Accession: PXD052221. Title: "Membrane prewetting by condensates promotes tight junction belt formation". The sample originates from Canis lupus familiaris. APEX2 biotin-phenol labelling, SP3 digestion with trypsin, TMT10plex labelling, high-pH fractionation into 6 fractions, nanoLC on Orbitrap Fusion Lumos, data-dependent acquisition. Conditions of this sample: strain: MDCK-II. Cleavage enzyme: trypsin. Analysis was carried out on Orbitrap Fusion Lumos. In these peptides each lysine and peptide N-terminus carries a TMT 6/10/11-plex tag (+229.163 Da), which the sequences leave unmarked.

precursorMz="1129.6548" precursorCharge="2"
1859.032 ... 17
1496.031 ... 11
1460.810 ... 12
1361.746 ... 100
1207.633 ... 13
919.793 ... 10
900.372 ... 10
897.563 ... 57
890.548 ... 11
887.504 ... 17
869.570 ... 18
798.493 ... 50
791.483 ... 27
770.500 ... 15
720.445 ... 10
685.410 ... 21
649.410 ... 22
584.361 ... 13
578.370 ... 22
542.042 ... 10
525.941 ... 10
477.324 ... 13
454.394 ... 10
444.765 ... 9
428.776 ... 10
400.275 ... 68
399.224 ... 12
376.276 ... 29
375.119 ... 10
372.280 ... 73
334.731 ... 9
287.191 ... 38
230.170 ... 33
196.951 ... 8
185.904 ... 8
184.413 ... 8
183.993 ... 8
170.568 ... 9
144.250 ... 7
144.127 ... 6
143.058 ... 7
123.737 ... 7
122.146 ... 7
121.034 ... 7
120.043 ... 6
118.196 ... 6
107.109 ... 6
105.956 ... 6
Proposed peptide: GIPSTLVPASESVAAATTK (99%)
Modified residues: only the fixed ones
Molecular formula: C94[13C]8H174N22[15N]2O32
Error: +0.7 ppm
Explained intensity: 74%
Bonds covered: 13 of 18
Residues whose order the peaks leave open: P3-S4, P8-S12
Marked peaks:
- intact tag, 230.170
- b1, 287.191
- a2, 372.280
- y1, 376.276
- int IPST, 399.224
- b2, 400.275
- y2, 477.324
- y3, 578.370
- b4, 584.361
- y4, 649.410
- b5, 685.410
- y5, 720.445
- a6, 770.500
- y6, 791.483
- b6, 798.493
- a7, 869.570
- y7, 890.548
- b7, 897.563
- y12, 1361.746
- y13, 1460.810
- y17, 1859.032